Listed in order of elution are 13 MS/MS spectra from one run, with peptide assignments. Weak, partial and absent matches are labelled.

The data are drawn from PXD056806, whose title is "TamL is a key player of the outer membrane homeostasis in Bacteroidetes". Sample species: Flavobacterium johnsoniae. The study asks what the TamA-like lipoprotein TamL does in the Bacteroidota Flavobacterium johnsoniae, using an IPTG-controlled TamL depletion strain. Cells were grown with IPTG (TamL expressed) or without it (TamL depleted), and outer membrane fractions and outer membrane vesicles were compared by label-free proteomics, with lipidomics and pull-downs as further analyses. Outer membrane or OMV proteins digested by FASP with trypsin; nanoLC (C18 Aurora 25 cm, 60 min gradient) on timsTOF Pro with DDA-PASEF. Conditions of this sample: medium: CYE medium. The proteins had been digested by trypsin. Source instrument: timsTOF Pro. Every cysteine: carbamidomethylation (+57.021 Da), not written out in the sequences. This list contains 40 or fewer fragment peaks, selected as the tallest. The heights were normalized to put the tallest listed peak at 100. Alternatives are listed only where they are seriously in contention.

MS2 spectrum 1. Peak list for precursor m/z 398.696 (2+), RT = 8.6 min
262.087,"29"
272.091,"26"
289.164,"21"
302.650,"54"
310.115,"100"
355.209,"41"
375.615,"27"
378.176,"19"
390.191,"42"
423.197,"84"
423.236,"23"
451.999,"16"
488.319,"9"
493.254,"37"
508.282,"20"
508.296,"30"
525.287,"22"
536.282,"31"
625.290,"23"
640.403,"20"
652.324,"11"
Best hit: FTGTENK
Conf.: 60%
Neutral mass: 795.377 Da
Peak identities: {"y3": 390.19}

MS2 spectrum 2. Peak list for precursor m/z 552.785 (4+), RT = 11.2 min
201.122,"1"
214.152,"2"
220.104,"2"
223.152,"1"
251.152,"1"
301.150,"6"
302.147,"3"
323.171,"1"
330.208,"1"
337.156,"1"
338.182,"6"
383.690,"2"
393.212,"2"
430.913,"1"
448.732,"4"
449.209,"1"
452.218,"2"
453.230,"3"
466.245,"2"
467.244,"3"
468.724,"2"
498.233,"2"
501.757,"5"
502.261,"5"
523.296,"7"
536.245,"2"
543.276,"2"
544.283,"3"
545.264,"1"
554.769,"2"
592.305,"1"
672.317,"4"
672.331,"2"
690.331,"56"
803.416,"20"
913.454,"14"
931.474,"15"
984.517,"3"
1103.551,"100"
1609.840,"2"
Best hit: unknown
Neutral mass: 2207.111 Da

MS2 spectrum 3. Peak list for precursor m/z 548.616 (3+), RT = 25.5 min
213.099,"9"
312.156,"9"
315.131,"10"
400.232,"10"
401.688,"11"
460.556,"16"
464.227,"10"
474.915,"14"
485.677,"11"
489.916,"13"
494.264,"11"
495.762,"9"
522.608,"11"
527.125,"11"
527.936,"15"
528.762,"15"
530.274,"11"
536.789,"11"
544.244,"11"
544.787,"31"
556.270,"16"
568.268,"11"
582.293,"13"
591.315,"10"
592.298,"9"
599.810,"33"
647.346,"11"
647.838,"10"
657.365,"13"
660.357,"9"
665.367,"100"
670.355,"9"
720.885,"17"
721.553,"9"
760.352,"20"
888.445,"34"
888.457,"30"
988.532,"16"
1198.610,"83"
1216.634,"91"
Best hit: ADQIQTVNNIEDRK
Conf.: 90%
Mods: none
Formula: C67H114N22O26
Cleavages seen: 6 of 13
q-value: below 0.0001
Organism: Flavobacterium johnsoniae
Neutral mass: 1642.826 Da
Residues the ladder does not order: A1-Q3, I10-K14
Peak identities: {"b3": 315.13, "y3-18": 400.23, "y8^2": 494.26, "y9^2": 544.79, "b5": 556.27, "y10-18^2": 599.81, "y5": 660.36, "y11^2": 665.37, "y12-17^2": 720.89, "y7": 888.46, "y10-18": 1198.61, "y10": 1216.63}

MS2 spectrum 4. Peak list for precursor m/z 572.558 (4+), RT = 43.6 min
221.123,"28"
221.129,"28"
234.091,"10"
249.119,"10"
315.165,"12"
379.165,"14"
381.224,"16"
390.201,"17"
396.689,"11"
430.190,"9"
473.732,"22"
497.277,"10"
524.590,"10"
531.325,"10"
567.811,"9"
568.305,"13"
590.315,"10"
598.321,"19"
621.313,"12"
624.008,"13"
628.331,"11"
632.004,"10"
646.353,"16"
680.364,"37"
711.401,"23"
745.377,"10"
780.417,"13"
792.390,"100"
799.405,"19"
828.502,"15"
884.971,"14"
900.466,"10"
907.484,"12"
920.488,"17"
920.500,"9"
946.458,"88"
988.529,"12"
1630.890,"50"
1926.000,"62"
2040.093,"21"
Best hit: TFIGTHPGKDVTIKPGTFNEK
Conf.: 90%
Mods: none
Formula: C104H163N27O31
Cleavages seen: 7 of 20
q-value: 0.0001
Organism: Flavobacterium johnsoniae
Neutral mass: 2286.203 Da
Residues the ladder does not order: T1-F2, G4-H6, P7-V11, T12-I13, P15-F18, N19-K21
Peak identities: {"a2": 221.13, "b2": 249.12, "y3": 390.20, "y10^2": 567.81, "precursor-17^4": 568.31, "int PGKDVT": 598.32, "y19^3": 680.36, "y7": 792.39, "y8": 920.49, "y15": 1630.89, "y18": 1926.00}

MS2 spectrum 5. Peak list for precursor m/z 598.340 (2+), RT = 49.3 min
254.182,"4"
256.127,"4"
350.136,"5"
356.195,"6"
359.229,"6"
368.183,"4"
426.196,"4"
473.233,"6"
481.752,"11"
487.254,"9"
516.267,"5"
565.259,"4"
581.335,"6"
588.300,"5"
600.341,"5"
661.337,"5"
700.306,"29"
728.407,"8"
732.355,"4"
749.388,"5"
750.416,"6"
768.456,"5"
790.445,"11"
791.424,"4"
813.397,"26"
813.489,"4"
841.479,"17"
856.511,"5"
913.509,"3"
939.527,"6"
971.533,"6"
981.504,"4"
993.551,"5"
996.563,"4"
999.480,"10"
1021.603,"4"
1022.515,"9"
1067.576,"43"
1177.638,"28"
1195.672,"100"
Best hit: KPELFLTYGK
Conf.: 90%
Mods: none
Formula: C58H90N12O15
Cleavages seen: 4 of 9
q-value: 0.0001
Neutral mass: 1194.665 Da
Residues the ladder does not order: P2-E3, L6-K10
Peak identities: {"y6-17^2": 356.20, "y5": 581.34, "y6": 728.41, "y7": 841.48, "y9": 1067.58, "precursor": 1195.67}

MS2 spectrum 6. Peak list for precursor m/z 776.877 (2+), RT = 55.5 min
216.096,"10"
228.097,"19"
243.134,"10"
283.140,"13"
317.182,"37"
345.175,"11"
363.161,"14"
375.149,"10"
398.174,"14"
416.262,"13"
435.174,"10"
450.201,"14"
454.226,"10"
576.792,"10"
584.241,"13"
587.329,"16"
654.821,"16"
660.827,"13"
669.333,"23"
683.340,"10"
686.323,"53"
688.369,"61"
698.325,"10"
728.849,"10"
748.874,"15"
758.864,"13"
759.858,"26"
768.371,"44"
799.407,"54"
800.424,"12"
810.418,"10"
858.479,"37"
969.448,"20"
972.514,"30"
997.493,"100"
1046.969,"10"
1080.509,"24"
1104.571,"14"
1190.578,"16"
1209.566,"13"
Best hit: TNFSMNGLTGNQIR
Conf.: 99%
Mods: none
Formula: C64H105N21O22S
Cleavages seen: 8 of 13
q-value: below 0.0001
Organism: Flavobacterium johnsoniae
Neutral mass: 1551.739 Da
Residues the ladder does not order: T1-N2, G7-L8, G10-N11, Q12-R14
Peak identities: {"b2": 216.10, "b3": 363.16, "y3": 416.26, "b4": 450.20, "y5": 587.33, "y12-17^2": 660.83, "y12^2": 669.33, "y6": 688.37, "precursor-17^2": 768.37, "y8": 858.48, "y9": 972.51, "y11": 1190.58}

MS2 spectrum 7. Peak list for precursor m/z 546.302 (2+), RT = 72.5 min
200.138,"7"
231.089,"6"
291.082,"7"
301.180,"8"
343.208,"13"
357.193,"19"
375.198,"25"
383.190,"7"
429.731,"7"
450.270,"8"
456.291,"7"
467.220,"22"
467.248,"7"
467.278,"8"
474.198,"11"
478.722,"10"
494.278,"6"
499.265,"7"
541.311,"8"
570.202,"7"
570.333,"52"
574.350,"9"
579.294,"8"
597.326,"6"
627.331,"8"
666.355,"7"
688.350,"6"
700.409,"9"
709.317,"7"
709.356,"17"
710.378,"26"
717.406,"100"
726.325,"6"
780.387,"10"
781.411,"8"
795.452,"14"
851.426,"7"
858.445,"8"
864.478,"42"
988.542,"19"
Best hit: NLFFNIPAR
Conf.: 99%
Mods: none
Formula: C52H78N14O12
Cleavages seen: 5 of 8
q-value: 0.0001
Organism: Flavobacterium johnsoniae
Neutral mass: 1090.589 Da
Residues the ladder does not order: N1-L2, P7-R9
Peak identities: {"a2": 200.14, "y3": 343.21, "b3-18": 357.19, "b3": 375.20, "y4": 456.29, "y5": 570.33, "y6": 717.41, "y7": 864.48}

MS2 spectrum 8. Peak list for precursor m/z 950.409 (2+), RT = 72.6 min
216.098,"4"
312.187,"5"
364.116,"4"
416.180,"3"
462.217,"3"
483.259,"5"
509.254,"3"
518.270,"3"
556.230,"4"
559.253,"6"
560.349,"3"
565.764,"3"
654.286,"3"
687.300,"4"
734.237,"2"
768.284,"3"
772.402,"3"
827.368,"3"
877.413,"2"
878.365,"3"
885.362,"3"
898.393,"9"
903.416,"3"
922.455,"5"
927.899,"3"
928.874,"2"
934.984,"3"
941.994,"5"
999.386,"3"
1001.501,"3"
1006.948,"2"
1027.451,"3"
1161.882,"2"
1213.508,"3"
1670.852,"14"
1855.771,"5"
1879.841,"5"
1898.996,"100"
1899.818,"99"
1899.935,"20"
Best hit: LPTMDEWEYAAMADEK
Conf.: 90%
Mods: none
Formula: C83H122N18O29S2
Cleavages seen: 5 of 15
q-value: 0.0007
Neutral mass: 1898.803 Da
Residues the ladder does not order: L1-T3, M4-E6, Y9-M12, A13-K16
Peak identities: {"b3": 312.19, "y4": 462.22, "b6": 687.30, "y15-17^2": 885.36, "y8": 898.39, "y9": 1027.45, "y10": 1213.51}

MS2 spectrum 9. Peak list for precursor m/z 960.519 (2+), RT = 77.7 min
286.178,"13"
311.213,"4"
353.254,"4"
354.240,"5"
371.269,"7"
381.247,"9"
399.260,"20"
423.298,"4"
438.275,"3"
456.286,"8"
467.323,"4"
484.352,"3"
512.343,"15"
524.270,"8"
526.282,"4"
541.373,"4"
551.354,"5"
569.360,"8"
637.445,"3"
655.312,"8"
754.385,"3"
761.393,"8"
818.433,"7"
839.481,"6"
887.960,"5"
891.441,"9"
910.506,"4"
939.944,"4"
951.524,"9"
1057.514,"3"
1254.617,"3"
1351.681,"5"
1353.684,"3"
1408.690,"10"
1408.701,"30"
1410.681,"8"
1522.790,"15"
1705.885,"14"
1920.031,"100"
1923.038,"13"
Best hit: TLAIIGPSLYHVMFETK
Conf.: 99%
Mods: none
Formula: C90H142N20O24S
Cleavages seen: 10 of 16
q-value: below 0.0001
Organism: Flavobacterium johnsoniae
Neutral mass: 1919.023 Da
Residues the ladder does not order: T1-L2, S8-Y10, F14-K17
Peak identities: {"b3": 286.18, "b4-18": 381.25, "b4": 399.26, "a5": 484.35, "b5": 512.34, "y4": 524.27, "a6": 541.37, "b6-18": 551.35, "b6": 569.36, "y5": 655.31, "y6": 754.39, "y13^2": 761.39, "y7": 891.44, "precursor-18^2": 951.52, "y10": 1254.62, "y11": 1351.68, "y12": 1408.69, "y15": 1705.89, "precursor": 1920.03}

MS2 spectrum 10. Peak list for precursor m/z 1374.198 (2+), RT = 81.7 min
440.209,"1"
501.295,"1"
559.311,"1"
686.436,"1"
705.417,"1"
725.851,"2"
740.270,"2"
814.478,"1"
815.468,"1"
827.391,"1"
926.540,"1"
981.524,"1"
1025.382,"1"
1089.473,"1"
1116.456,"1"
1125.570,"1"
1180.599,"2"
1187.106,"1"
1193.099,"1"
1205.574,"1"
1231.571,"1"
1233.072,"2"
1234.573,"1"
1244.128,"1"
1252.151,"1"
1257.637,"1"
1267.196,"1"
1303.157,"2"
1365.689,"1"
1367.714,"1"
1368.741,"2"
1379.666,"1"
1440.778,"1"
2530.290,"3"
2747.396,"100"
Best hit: YLNNIKDNFDAAPEAASVEALIGLAQ
Conf.: 60%
Neutral mass: 2746.381 Da
Peak identities: {"y8": 814.48, "b22^2": 1180.60, "precursor-17^2": 1365.69, "y14": 1368.74, "b12": 1379.67, "b24": 2530.29, "precursor": 2747.40}

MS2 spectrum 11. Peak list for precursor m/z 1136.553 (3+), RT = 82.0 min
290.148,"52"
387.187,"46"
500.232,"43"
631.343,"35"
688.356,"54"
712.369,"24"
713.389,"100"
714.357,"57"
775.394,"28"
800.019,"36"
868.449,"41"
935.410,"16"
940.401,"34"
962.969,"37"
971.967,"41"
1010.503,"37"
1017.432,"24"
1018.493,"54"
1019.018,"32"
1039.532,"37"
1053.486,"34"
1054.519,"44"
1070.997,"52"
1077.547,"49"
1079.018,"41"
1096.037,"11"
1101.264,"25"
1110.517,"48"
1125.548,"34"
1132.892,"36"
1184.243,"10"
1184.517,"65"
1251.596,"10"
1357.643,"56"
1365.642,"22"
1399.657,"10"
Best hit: AEIDAIVNNPDVPTFENTIVAMDYSGDILDR
Conf.: 90%
Mods: none
Formula: C148H231N37O53S
Cleavages seen: 8 of 30
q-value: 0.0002
Organism: Flavobacterium johnsoniae
Neutral mass: 3406.637 Da
Residues the ladder does not order: A1-A5, I6-V12, P13-A21, D23-Y24, D27-L29, D30-R31
Peak identities: {"y2": 290.15, "b5": 500.23, "y5": 631.34, "y6": 688.36, "y7": 775.39, "y9": 1053.49, "y19^2": 1079.02, "y10": 1184.52}

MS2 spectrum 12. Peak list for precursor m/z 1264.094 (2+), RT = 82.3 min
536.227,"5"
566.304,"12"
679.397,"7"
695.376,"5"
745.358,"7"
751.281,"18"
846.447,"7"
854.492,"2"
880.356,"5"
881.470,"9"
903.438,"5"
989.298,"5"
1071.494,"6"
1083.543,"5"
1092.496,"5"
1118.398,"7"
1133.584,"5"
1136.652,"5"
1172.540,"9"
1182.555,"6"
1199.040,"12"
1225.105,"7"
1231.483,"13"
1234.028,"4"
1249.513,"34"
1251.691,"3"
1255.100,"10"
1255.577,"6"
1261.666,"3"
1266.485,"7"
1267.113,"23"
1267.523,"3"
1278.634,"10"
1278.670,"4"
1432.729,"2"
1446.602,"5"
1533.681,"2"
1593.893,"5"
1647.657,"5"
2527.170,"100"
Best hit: SVSLFSFLGGSPVPGGTWSDDDGSR
Conf.: 60%
Neutral mass: 2526.173 Da
Peak identities: {"y7": 751.28, "b8": 881.47, "y12-18": 1231.48, "y12": 1249.51, "precursor-18^2": 1255.10, "precursor-17^2": 1255.58, "b13": 1278.67, "b15": 1432.73, "precursor": 2527.17}

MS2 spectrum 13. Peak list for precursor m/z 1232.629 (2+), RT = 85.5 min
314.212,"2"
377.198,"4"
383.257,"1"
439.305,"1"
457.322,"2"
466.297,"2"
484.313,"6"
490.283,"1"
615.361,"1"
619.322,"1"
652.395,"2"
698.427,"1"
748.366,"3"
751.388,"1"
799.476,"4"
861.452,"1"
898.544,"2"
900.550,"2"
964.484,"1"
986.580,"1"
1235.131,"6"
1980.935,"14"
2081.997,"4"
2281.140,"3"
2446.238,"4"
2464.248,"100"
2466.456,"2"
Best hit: LAVVTPAFVSDCLETLEEIAMR
Conf.: 90%
Mods: only the fixed ones
Formula: C108H178N26O35S2
Cleavages seen: 10 of 21
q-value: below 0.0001
Organism: Flavobacterium johnsoniae
Neutral mass: 2463.243 Da
Residues the ladder does not order: L1-V4, P6-A7, S10-T15, A20-R22
Peak identities: {"y3": 377.20, "b5-18": 466.30, "b5": 484.31, "y4": 490.28, "y5": 619.32, "b7": 652.40, "y6": 748.37, "b8": 799.48, "y7": 861.45, "b9": 898.54, "y17": 1980.94, "y18": 2082.00, "precursor": 2464.25}